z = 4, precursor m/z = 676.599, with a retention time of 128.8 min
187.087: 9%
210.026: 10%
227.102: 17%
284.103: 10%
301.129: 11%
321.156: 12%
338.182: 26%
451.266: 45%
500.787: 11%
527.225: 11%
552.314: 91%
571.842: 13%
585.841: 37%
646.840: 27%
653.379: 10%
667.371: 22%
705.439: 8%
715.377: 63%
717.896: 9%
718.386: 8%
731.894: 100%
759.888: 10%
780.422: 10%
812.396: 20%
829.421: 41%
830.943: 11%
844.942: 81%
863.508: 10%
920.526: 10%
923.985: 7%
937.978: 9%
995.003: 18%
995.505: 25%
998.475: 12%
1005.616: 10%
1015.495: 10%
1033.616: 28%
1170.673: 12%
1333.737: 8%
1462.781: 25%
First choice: GIPRPAITNLHYEPEWNYTLYR - 99%
Elemental formula: C126H183N33O34; Calculated mass: 2702.3605 Da; Matched intensity: 84%; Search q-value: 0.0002; Observed mass: 2702.367 Da; Order not shown by the fragments: G1-I7, T8-N9, Y21-R22
Matched peaks: 227.102 is EP internal, 301.129 is HY internal, 321.156 is y2-NH3, 338.182 is y2, 451.266 is y3, 527.225 is HYEP internal, 552.314 is y4, 585.841 is b11^2, 667.371 is b12^2, 705.439 is b7, 715.377 is y5, 731.894 is b13^2, 780.422 is b14^2, 812.396 is y6-NH3, 829.421 is y6, 844.942 is b15^2, 920.526 is b9, 937.978 is b16^2, 995.003 is b17^2, 995.505 is b17^2 iso1, 998.475 is y7-NH3, 1005.616 is a10, 1015.495 is y7, 1033.616 is b10, 1170.673 is b11, 1333.737 is b12, 1462.781 is b13

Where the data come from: The study's record names Leishmania tarentolae and Trypanosoma cruzi cruzi. Digestion: trypsin. Instrument for these spectra: Q Exactive.